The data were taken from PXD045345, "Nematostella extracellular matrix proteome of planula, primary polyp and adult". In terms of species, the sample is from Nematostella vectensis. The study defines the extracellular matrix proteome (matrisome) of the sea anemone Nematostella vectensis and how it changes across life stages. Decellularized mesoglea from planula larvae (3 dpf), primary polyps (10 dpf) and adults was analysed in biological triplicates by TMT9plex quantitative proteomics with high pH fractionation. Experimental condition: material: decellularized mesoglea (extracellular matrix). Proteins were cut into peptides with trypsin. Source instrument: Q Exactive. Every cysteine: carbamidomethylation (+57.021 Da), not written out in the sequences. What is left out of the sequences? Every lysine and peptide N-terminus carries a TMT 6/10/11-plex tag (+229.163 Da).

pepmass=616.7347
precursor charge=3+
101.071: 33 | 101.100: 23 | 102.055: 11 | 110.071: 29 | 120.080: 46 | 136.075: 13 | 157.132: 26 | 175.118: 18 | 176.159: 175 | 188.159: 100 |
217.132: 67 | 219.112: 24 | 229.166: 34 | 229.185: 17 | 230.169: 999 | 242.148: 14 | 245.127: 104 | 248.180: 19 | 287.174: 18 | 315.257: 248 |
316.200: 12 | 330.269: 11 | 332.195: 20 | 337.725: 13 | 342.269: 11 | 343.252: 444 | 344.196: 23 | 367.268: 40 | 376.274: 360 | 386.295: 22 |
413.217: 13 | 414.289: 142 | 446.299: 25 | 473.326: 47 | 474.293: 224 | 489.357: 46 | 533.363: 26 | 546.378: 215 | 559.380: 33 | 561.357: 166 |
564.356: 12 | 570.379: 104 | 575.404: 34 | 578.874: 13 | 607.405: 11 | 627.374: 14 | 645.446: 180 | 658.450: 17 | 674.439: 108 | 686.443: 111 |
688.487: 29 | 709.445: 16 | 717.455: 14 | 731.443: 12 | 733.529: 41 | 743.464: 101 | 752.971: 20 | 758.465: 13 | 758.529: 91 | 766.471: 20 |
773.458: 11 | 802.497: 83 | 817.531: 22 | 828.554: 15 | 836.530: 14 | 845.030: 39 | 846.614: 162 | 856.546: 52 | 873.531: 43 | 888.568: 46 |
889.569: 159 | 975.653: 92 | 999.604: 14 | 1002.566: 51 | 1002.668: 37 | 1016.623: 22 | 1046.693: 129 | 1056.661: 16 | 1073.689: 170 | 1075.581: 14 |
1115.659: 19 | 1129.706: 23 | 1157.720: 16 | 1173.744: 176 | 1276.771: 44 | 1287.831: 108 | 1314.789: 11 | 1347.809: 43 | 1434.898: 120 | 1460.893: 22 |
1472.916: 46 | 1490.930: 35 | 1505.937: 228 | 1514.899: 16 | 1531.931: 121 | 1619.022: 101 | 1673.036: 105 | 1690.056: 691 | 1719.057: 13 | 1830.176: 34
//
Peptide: IAFLQAELKK, confident, 99%
PTMs: only the fixed ones | Matched intensity: 47% | From protein: Uncharacterized protein (NEMVEDRAFT_v1g63023, A7RM94) | Protein positions: 179-188 | Organism: Nematostella vectensis | Observed mass: 1847.182 Da | Residues the ladder does not order: none
Fragment matches:
- 376.274: y1
- 733.529: y2
- 367.268: y2++
- 846.614: y3
- 975.653: y4
- 1046.693: y5
- 1287.831: y7
- 1434.898: y8
- 1505.937: y9
- 343.252: b1
- 414.289: b2
- 561.357: b3
- 674.439: b4
- 802.497: b5
- 873.531: b6
- 1115.659: b8
- 1472.916: b9
- 1157.720: y6-NH3
- 578.874: y6-H2O++
- 709.445: y8-NH3++
- 315.257: a1
- 386.295: a2
- 533.363: a3
- 332.195: int AFL
- 101.071: imm(Q)
- 102.055: imm(E)
- 120.080: imm(F)
- 230.169: tag ion